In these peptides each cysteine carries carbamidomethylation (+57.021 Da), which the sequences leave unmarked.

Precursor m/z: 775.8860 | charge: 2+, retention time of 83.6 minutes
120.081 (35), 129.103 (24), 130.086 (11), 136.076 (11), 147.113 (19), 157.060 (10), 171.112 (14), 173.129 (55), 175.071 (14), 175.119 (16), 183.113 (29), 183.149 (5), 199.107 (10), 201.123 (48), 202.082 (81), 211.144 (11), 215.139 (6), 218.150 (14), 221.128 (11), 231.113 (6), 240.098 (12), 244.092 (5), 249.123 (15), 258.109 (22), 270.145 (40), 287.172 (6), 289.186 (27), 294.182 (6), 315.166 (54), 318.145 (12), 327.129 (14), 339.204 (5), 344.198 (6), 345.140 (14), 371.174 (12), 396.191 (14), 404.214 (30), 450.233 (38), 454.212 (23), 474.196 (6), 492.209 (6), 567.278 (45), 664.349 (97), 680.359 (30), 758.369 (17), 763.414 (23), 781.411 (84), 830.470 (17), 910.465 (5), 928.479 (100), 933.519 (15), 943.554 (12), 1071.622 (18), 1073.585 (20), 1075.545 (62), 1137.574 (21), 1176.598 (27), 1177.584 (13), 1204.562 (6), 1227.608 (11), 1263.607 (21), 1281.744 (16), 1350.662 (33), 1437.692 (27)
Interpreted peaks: y1 +K 147.11; y2 +A 218.15; y3 +A 289.19; y4 +D 404.21; y5 +Y 567.28; y6 +L 680.36; y7 +T 781.41; y8 +F 928.48; y9 +F 1075.55; y10 +T 1176.60; y12 +SS 1350.66; y13 +S 1437.69; b2 +IS 201.12; y1-18 129.10; y1-17 130.09; y8-18 910.47; b2-18 183.11; b3-18 270.15; a2 173.13; internal-SS-18 157.06; internal-SS 175.07; internal-TL 215.14; internal-TF-28 221.13; internal-TF-18 231.11; internal-TF 249.12; internal-DAA 258.11; internal-TFF 396.19; immonium F 120.08; immonium Y 136.08
Proposed peptides:
1. ISSSTFFTLYDAAK (highly likely, 90%)
Molecular formula: C72H107N15O23; Monoisotopic mass: 1549.7664 Da; Share of listed intensity explained: 56%; Bonds covered: 12 of 13; Protein's organism: Solanum lycopersicum; Precursor neutral mass: 1549.757 Da; Residues whose order the peaks leave open: none

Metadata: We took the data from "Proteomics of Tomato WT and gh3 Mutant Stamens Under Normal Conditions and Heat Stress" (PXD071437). organism=Solanum lycopersicum. Sample conditions: strain: Micro-Tom; material: stamens from 10 mm floral buds. The protein sample was treated with trypsin for digestion. Instrument of acquisition: Q Exactive.